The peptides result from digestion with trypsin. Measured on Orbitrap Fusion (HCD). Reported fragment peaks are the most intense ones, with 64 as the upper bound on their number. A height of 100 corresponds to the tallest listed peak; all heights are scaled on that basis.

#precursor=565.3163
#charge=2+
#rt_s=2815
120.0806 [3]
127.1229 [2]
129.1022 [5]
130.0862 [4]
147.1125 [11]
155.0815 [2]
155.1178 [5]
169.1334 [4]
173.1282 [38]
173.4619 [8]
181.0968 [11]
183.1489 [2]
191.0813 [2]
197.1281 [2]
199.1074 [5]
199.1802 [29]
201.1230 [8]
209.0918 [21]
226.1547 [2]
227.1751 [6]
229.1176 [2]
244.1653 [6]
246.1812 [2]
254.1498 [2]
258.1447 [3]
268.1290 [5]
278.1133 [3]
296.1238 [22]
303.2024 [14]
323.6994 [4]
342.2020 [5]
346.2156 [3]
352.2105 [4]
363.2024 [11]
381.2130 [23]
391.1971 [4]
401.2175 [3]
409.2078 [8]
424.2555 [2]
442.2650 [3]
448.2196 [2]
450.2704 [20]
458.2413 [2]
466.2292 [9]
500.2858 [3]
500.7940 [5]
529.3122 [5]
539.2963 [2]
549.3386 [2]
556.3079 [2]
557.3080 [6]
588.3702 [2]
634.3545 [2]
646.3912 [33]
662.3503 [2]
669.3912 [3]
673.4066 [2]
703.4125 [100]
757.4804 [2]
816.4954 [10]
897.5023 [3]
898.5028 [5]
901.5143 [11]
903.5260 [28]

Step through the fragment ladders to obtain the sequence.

Precursor at m/z 565.3163 and 2+, hence neutral mass 1128.618 Da.

In the y series, reading runs from the C-terminus and begins at water plus a proton (19.018):
y1 147.1125: +128.0947 = K
y2 246.1812: +99.0687 = V
y3 303.2024: +57.0212 = G
y4 450.2704: +147.0680 = F
y5 549.3386: +99.0682 = V
y6 646.3912: +97.0526 = P
y7 703.4125: +57.0213 = G
y8 816.4954: +113.0829 = L/I
y9 903.5260: +87.0306 = S
MH+ - last y ion: 226.10 = a gap that fits E + P (order open)

Combined: [226.10]SLGPVFGVK. These steps give only the mass of each gap. L = Leu or Ile.

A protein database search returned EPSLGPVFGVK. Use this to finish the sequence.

226.10 = EP (calculated 226.095)
Calculated mass 1128.618 Da; observed 1128.618 Da.

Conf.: 99%
Ion assignments: 147.1125 y1 | 246.1812 y2 | 303.2024 y3 | 450.2704 y4 | 549.3386 y5 | 646.3912 y6 | 323.6994 y6 2+ | 703.4125 y7 | 352.2105 y7 2+ | 816.4954 y8 | 903.5260 y9 | 500.7940 y10 2+ | 129.1022 y1-H2O | 130.0862 y1-NH3 | 209.0918 b2-H2O | 296.1238 b3-H2O | 409.2078 b4-H2O | 466.2292 b5-H2O | 662.3503 b7-H2O | 199.1074 a2 | 556.3079 precursor-H2O 2+ | 155.0815 internal-GP | 169.1334 internal-PV-CO | 173.1282 internal-SL-CO | 197.1281 internal-PV | 201.1230 internal-SL | 254.1498 internal-GPV | 258.1447 internal-SLG | 401.2175 internal-GPVF | 500.2858 internal-PVFGV | 120.0806 imm F